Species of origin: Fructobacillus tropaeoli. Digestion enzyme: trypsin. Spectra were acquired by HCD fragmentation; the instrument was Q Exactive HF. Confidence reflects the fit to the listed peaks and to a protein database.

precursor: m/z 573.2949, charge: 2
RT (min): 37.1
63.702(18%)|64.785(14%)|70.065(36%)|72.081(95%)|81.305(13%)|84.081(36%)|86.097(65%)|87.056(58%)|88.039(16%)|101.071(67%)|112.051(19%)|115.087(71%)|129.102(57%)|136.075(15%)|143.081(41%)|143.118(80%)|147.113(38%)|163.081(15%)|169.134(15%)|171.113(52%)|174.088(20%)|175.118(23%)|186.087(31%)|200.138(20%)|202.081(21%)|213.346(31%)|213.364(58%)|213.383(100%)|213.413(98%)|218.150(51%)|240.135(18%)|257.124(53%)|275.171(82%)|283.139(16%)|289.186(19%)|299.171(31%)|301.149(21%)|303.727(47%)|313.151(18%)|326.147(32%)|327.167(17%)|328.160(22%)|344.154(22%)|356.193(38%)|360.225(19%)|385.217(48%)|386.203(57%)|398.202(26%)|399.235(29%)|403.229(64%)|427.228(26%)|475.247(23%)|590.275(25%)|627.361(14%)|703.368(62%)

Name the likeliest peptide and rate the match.
1) AANSVIDDAAAK (prob. 99%)

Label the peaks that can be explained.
{"V immonium": 72.081, "K-NH3 immonium": 84.081, "L/I immonium": 86.097, "N immonium": 87.056, "D immonium": 88.039, "a2": 115.087, "y1-H2O": 129.102, "b2": 143.081, "y1": 147.113, "y2-H2O": 200.138, "y2": 218.150, "b3": 257.124, "internal-NSV-H2O": 283.139, "y3": 289.186, "internal-NSV": 301.149, "b4-H2O": 326.147, "b4": 344.154, "y4": 360.225, "y5": 475.247, "y6": 590.275, "y7": 703.368}